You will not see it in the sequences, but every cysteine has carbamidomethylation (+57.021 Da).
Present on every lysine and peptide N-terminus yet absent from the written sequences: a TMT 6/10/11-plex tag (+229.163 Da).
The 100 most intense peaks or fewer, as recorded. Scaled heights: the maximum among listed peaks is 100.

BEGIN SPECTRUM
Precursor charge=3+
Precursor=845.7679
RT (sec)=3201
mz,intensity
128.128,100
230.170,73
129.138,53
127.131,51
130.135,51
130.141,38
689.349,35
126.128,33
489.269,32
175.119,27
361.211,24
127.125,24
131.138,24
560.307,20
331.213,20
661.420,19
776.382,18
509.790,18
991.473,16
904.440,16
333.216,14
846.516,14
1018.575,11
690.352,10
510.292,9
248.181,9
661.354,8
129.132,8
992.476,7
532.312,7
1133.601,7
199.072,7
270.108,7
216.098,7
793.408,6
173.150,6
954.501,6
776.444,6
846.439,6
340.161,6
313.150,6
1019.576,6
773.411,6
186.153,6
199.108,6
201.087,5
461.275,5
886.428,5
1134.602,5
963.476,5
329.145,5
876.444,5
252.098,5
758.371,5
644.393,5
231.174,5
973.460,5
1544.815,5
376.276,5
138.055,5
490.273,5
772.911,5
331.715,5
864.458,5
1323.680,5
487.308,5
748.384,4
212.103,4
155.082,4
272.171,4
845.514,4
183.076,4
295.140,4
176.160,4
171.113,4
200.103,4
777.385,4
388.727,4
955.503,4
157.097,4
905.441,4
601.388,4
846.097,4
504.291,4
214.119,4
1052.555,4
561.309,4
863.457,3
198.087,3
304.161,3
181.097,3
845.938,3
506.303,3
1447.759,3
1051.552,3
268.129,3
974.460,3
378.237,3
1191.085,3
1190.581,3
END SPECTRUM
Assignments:
reporter ion: 126.128
reporter ion: 127.125
reporter ion: 127.131
reporter ion: 128.128
reporter ion: 129.132
reporter ion: 129.138
reporter ion: 130.135
reporter ion: 130.141
reporter ion: 131.138
internal PT-CO: 171.113
y1: 175.119
internal PT-H2O: 181.097
internal AE-H2O: 183.076
internal SQ-H2O: 198.087
internal PT: 199.108
internal QA: 200.103
internal AE: 201.087
internal NV: 214.119
internal SQ: 216.098
whole tag: 230.170
whole tag M+1: 231.174
internal QSP-H2O: 295.140
y2: 304.161
internal QSP: 313.150
internal QAE: 329.145
y3^2+: 331.213
y3^2+ M+1: 331.715
a1: 333.216
b1: 361.211
y4^2+: 388.727
a2: 461.275
internal KE: 487.308
b2: 489.269
b2 M+1: 490.273
y6^2+: 509.790
y6^2+ M+1: 510.292
a3: 532.312
b3: 560.307
b3 M+1: 561.309
y3-NH3: 644.393
a4: 661.354
y3: 661.420
b4: 689.349
b4 M+1: 690.352
a5: 748.384
b5-H2O: 758.371
y11^2+: 772.911
y11^2+ M+1: 773.411
b5: 776.382
y4: 776.444
b5 M+1: 777.385
a6: 876.444
b6-H2O: 886.428
b6: 904.440
b6 M+1: 905.441
a7: 963.476
b7-H2O: 973.460
b7-H2O M+1: 974.460
b7: 991.473
b7 M+1: 992.476
y6: 1018.575
y6 M+1: 1019.576
y7: 1133.601
y7 M+1: 1134.602
y10: 1447.759
y11: 1544.815
Call: MQAESQSPTNVDLEDKER, 0.99
Calculated monoisotopic mass: 2534.2688 Da
Precursor error: +5.1 ppm
Matched intensity: 85%
Cleavages seen: 14 of 17
Source protein: 182 kDa tankyrase-1-binding protein (Tnks1bp1, P58871)
Residues: 1057-1074
Protein's organism: Mus musculus
Order taken from the database: T9-V11, L13-E14

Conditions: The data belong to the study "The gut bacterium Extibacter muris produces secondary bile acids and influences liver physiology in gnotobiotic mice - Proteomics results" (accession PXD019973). Sample species: Mus musculus. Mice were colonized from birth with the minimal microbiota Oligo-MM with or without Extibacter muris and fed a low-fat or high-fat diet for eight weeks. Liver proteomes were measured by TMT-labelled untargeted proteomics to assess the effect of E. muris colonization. Recorded for this sample: material: liver. The proteins were cleaved with trypsin. MS used: Q Exactive HF.